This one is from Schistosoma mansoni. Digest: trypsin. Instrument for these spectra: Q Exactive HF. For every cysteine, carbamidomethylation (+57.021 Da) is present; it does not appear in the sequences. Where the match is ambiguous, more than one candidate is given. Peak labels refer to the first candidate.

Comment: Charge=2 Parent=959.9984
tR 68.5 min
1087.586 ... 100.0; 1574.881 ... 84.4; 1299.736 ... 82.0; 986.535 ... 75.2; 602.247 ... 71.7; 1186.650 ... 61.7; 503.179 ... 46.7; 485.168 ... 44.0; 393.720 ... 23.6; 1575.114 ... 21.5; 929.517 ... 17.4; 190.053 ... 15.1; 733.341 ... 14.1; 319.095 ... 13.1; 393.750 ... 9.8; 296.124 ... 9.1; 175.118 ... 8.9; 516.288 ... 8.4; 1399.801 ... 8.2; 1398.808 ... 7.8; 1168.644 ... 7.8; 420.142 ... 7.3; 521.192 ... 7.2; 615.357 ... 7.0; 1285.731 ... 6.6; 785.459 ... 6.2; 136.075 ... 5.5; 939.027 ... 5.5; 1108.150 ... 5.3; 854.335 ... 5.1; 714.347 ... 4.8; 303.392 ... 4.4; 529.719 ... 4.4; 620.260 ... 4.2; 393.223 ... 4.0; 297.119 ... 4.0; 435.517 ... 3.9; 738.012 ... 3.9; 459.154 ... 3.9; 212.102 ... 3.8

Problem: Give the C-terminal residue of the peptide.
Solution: R, arginine.

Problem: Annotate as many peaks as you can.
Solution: 175.118 -> y1 +R; 516.288 -> y5; 615.357 -> y6 +V; 785.459 -> y8 +GL; 929.517 -> y10 +GS; 986.535 -> y11 +G; 1087.586 -> y12 +T; 1186.650 -> y13 +V; 1299.736 -> y14 +L; 1398.808 -> y15 +V; 190.053 -> b1 +[Acetyl]-M[Oxidation]; 319.095 -> b2 +E; 420.142 -> b3 +T; 521.192 -> b4 +T; 620.260 -> b5 +V; 733.341 -> b6 +L; 1168.644 -> y13-H2O; 503.179 -> b4-H2O; 602.247 -> b5-H2O; 1399.801 -> y15 isotope

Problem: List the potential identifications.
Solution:
#1 [Acetyl]-M[Oxidation]ETTVLVTGGSGLVGNGIR (confidence 99%)

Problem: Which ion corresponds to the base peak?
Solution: m/z 1087.586 = y12; the last 12 residues (TGGSGLVGNGIR), charge 1+.

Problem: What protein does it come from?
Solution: GDP-L-fucose synthase (A0A3Q0KJX7), residues 1 to 19; number of other genes with the same peptide: 2.